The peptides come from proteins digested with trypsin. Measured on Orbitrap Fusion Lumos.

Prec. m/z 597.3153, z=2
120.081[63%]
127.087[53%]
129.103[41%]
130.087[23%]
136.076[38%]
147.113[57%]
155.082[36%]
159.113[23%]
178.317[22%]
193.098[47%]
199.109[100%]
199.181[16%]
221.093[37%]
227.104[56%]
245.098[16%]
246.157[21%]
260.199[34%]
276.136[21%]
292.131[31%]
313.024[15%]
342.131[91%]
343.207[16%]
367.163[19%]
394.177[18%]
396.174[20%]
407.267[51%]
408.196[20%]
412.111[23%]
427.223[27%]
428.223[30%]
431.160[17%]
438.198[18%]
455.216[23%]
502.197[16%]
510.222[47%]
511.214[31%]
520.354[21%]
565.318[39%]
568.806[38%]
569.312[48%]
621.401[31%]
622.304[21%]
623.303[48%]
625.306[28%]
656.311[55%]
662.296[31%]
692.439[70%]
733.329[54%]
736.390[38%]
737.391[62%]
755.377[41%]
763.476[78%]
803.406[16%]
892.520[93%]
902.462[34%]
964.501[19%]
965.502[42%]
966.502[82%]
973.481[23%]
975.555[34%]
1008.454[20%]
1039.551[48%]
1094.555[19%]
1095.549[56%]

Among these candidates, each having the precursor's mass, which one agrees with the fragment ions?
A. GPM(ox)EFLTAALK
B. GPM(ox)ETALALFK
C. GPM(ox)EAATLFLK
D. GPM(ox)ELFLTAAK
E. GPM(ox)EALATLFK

Candidate C.

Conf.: secure, 99%
Labelled peaks: F immonium (120.081), a2 (127.087), y1-H2O (129.103), y1-NH3 (130.087), y1 (147.113), b2 (155.082), y2 (260.199), b4-CH4SO (367.163), y3 (407.267), b4 (431.160), b5-CH4SO (438.198), b5 (502.197), y4 (520.354), p-CH4SO++ (565.318), y10++ (568.806), y10++ M+1 (569.312), y5 (621.401), y6 (692.439), y7 (763.476), y8 (892.520), y9-CH4SO (975.555), y9 (1039.551)